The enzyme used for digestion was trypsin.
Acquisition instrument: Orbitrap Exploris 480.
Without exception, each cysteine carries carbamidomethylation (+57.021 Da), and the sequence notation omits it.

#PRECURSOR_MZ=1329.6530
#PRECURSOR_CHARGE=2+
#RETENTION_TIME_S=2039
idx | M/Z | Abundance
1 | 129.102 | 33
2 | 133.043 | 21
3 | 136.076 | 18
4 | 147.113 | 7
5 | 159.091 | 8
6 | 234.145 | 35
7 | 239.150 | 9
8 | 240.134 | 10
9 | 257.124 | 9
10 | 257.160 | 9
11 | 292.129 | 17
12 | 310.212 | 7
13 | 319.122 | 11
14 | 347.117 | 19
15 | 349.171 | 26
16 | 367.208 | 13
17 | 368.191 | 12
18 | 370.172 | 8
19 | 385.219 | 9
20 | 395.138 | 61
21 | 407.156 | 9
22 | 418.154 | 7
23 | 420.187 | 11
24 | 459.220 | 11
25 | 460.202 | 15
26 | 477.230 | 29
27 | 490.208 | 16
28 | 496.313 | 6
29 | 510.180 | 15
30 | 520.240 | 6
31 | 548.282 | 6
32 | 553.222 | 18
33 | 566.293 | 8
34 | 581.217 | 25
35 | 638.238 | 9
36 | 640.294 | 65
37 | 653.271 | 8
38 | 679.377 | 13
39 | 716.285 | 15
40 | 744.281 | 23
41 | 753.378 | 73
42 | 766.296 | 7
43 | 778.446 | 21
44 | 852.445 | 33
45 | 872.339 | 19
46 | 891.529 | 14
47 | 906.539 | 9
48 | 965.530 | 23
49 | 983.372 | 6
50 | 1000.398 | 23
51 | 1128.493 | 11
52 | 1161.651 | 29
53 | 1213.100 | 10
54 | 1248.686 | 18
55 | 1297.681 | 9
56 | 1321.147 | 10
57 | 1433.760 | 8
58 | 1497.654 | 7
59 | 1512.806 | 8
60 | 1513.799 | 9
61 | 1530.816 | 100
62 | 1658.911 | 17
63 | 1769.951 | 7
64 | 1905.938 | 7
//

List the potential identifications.
1) YACWYQQKPGQSPVLVIYQDSK (confidence 99%)

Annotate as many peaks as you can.
1530.816 y14+, 753.378 y6+, 640.294 y5+, 395.138 b3+, 234.145 y2+, 852.445 y7+, 129.102 y1-H2O+, 477.230 y4+, 1161.651 y10+, 349.171 y3+, 581.217 b4+, 965.530 y8+, 744.281 b5+, 1000.398 b7+, 133.043 imm C(cam), 347.117 int(CW), 872.339 b6+, 136.076 imm Y, 1248.686 y11+, 553.222 a4+, 1658.911 y15+, 292.129 int(YQ), 460.202 y4-NH3+, 510.180 int(CWY), 716.285 a5+, 459.220 y4-H2O+, 420.187 int(YQQ), 319.122 int(CW-CO), 1128.493 b8+, 1321.147 precursor-NH3++, 385.219 int(QQK), 1513.799 y14-NH3+, 257.124 int(QQ), 257.160 int(QK), 407.156 int(YQD), 638.238 int(CWYQ), 566.293 int(PGQSPV), 1433.760 y13+, 159.091 imm W, 370.172 int(PGQS), 1512.806 y14-H2O+, 1905.938 b16+, 418.154 int(ACW), 147.113 y1+, 1769.951 y16-NH3+, 1497.654 b12+, 310.212 int(PVL), 548.282 int(YQQK), 520.240 int(IYQD), 983.372 b7-NH3+

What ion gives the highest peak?
The ion y14+ accounts for m/z 1530.816: the last 14 residues (PGQSPVLVIYQDSK), charge 1+.

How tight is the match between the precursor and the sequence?
The expected m/z is 1329.6547, making the error -1.3 ppm.

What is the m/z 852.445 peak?
The ion at m/z 852.445 is y7+, corresponding to the last 7 residues (VIYQDSK), charge 1+.

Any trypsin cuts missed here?
Count: 0.